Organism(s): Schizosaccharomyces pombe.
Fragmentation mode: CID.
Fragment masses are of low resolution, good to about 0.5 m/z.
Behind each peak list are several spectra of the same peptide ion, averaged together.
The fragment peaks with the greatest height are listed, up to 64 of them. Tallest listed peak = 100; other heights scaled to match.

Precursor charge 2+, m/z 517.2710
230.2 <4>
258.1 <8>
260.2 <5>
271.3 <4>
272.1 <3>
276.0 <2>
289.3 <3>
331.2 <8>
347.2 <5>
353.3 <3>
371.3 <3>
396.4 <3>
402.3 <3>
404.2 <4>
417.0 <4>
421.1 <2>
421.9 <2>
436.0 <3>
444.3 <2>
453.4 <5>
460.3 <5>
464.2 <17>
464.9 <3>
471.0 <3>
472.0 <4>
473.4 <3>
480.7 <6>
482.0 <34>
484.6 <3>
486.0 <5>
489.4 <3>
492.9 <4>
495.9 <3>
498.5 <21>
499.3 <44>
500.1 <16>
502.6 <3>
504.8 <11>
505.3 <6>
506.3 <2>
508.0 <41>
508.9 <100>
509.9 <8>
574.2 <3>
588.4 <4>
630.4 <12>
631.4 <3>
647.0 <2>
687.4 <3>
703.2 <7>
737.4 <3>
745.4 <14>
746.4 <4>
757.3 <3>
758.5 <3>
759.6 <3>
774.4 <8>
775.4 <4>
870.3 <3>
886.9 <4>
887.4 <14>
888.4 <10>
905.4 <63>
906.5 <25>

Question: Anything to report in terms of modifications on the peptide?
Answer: Yes, this peptide carries carbamidomethylation on C2.

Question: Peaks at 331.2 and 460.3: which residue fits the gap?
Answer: Delta = 129.1; match: glutamate (E) (residue mass 129.0).

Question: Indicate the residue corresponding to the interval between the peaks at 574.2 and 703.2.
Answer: Here the gap is 129.0, a match for glutamate (E) with its residue mass of 129.0.

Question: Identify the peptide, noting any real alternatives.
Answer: KC(+57.02)DAVEAIK
Assignment confidence: 99%
Competing matches: none in contention

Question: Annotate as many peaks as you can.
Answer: y2 at 260.2, y3 at 331.2, b3 at 404.2, y4 at 460.3, precursor-H2O^2 at 508.0, b5 at 574.2, y6 at 630.4, y6 13C at 631.4, b6 at 703.2, y7 at 745.4, b7-NH3 at 757.3, b7 at 774.4, b7 13C at 775.4, b8-NH3 at 870.3, b8 at 887.4, y8 at 905.4, y8 13C at 906.5

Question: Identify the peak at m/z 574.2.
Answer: m/z 574.2 represents b5, namely the first 5 residues (KCDAV), charge 1+.

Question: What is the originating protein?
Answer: Sterol 24-C-methyltransferase erg6 (erg6, O14321), residues 262 to 270.

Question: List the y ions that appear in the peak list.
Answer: y2, y3, y4, y6, y7 and y8.

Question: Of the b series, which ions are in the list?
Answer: b3, b5, b6, b7 and b8.